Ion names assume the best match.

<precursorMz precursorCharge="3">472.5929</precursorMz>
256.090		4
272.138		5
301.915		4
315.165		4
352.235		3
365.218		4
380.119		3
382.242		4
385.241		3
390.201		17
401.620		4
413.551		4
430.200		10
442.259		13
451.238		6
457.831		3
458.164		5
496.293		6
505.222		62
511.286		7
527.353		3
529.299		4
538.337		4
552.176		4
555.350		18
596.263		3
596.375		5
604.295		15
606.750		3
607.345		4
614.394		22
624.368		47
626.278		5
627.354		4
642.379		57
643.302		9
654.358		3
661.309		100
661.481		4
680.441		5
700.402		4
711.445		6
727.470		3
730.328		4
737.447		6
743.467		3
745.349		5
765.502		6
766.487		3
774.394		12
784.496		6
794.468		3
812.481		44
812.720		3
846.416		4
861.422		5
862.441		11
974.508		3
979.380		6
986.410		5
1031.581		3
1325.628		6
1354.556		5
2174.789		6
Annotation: y3-H2O at 315.165, y4 at 390.201, b4 at 442.259, y5 at 505.222, a5 at 527.353, b5 at 555.350, y6 at 604.295, b6-H2O at 624.368, b6 at 642.379, y7-H2O at 643.302, y7 at 661.309, b7-H2O at 737.447, y8 at 774.394, b8-H2O at 794.468, b8 at 812.481, y9 at 861.422, y10 at 974.508
Leading candidate: KLAEISLGVDGEGK
Estimated confidence: confident, 99%
Mods: none
Intensity explained: 64%
Bonds covered: 7 of 13
Taxon: Homo sapiens
Order not fixed by the main ion series: K1-E4, G11-K14

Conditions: Species of origin: Homo sapiens. The protease here was trypsin. Acquisition instrument: timsTOF Pro 2.